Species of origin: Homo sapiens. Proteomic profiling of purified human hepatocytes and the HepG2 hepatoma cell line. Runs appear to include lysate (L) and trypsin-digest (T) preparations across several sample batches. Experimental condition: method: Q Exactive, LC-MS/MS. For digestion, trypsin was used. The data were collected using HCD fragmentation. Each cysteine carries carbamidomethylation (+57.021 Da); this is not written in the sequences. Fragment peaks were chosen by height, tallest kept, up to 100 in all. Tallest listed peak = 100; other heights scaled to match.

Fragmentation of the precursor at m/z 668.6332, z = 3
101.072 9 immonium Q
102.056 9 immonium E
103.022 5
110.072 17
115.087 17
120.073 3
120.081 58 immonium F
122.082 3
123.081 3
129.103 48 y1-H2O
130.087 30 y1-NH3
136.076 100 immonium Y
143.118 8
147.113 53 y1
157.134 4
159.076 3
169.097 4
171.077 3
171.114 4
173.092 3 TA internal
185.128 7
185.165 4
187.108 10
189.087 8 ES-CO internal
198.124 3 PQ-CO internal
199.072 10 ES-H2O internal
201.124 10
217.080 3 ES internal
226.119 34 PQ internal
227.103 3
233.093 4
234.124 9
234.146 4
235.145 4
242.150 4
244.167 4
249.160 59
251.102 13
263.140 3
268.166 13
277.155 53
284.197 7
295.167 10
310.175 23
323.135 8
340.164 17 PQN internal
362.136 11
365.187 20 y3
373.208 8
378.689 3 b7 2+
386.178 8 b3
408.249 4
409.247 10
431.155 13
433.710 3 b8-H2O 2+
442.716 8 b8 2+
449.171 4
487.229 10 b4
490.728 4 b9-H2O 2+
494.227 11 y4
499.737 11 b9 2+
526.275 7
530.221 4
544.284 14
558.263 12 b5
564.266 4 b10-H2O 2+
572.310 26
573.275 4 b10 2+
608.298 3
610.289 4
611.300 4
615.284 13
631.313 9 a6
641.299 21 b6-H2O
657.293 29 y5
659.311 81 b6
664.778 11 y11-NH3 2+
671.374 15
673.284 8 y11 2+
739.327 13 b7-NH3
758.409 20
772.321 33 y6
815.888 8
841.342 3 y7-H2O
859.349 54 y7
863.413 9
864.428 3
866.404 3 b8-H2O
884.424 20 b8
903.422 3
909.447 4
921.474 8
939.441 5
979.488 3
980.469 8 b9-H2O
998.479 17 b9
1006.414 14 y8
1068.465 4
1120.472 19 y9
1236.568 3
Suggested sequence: DNRTATPQNFSN[Deamidated]YESMK, probability 99%
Elemental formula: C83H126N24O32S
Precursor error: +4.3 ppm
Matched intensity: 61%
Bond coverage: 13 of 16
Species: Homo sapiens
Observed mass: 2002.878 Da